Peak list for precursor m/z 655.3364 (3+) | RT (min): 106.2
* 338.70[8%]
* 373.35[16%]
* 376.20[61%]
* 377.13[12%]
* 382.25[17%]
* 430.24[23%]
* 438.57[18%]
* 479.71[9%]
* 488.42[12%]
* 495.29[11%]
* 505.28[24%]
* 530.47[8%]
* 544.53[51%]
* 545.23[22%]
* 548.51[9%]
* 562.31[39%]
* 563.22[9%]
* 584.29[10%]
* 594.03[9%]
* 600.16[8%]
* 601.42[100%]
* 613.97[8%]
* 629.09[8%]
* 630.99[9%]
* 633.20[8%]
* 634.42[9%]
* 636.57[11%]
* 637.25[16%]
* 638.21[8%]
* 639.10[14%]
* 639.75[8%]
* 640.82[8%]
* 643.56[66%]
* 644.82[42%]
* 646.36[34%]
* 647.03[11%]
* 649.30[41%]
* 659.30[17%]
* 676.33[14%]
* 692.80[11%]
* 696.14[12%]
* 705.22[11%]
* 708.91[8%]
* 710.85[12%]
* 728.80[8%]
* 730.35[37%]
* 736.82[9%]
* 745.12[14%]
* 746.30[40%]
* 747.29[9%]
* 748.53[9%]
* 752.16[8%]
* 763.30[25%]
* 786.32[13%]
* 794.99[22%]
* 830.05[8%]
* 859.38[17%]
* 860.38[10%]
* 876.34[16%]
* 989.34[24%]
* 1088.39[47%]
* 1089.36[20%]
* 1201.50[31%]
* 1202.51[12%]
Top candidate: SGTNC[Carbamidomethyl]LENLVISNGEK[TMT6plex]
How sure: almost certain
Lower-ranked matches: none in contention
Elemental formula: C78[13C]4H139N22[15N]O30S
Calculated mass: 1962.9883 Da
Precursor error: -0.5 ppm
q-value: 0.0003
Protein match: Brefeldin A-inhibited guanine nucleotide-exchange protein 2 (ARFGEF2, Q9Y6D5)
Residues: 1446-1461
Protein's organism: Homo sapiens
Fragment matches: 338.70: y4²⁺ | 376.20: y1 | 377.13: y1 isotope | 382.25: y5²⁺ | 438.57: b8²⁺ or y6²⁺ | 488.42: y7²⁺ | 495.29: b9²⁺ | 505.28: y2 | 544.53: b10²⁺ or y8²⁺ | 562.31: y3 | 563.22: y3 isotope | 601.42: b11²⁺ | 633.20: b6 | 644.82: b12²⁺ | 649.30: precursor-H2O³⁺ | 659.30: y4-NH3 | 676.33: y4 | 692.80: b13-H2O²⁺ | 730.35: b14²⁺ | 746.30: y5-NH3 | 747.29: y5-NH3 isotope | 763.30: y5 | 794.99: b15²⁺ | 859.38: y6-NH3 | 860.38: y6-NH3 isotope | 876.34: y6 or b8 | 989.34: b9 | 1088.39: b10 | 1089.36: b10 isotope | 1201.50: b11 | 1202.51: b11 isotope

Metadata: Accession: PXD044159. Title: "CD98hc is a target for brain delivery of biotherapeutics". The sample was obtained from Homo sapiens. The proteins underwent trypsin digestion. Recorded with CID fragmentation (instrument: Orbitrap Fusion). The fragment scans are low resolution (about ±0.5 m/z).